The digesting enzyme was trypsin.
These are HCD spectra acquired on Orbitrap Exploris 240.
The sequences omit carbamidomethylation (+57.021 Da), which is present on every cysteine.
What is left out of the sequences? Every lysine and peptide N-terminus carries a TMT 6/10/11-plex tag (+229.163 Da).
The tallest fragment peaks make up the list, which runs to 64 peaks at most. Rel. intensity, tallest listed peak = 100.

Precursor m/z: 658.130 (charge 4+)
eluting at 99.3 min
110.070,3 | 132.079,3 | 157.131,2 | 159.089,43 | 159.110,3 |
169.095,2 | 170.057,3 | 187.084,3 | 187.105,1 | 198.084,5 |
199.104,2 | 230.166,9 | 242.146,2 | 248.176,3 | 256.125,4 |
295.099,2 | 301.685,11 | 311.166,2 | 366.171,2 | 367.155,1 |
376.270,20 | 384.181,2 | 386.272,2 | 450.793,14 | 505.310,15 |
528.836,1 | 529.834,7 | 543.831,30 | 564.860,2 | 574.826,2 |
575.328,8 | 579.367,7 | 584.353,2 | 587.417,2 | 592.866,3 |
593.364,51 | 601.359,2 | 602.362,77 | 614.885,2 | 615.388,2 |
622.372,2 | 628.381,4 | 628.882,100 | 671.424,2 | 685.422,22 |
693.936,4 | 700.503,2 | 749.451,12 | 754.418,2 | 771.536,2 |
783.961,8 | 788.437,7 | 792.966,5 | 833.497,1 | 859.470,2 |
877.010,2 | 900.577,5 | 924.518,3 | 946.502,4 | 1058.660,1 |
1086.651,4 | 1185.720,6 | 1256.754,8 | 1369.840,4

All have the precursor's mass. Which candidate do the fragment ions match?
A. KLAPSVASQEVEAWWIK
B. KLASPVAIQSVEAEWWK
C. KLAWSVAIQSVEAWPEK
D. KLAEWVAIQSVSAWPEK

Option D: KLAEWVAIQSVSAWPEK.

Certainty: 0.99
Fragment ions: 376.270 -> y1, 505.310 -> y2, 602.362 -> y3, 301.685 -> y3++, 788.437 -> y4, 859.470 -> y5, 946.502 -> y6, 587.417 -> b1, 700.503 -> b2, 771.536 -> b3, 386.272 -> b3++, 900.577 -> b4, 450.793 -> b4++, 1086.651 -> b5, 543.831 -> b5++, 1185.720 -> b6, 593.364 -> b6++, 1256.754 -> b7, 628.882 -> b7++, 1369.840 -> b8, 685.422 -> b8++, 749.451 -> b9++, 792.966 -> b10++, 584.353 -> y3-H2O, 783.961 -> b10-H2O++, 833.497 -> b11-H2O++, 877.010 -> b12-H2O++, 1058.660 -> a5, 159.110 -> int SV-CO, 169.095 -> int SV-H2O, 187.105 -> int SV, 242.146 -> int IQ, 159.089 -> immonium W, 230.166 -> cleaved tag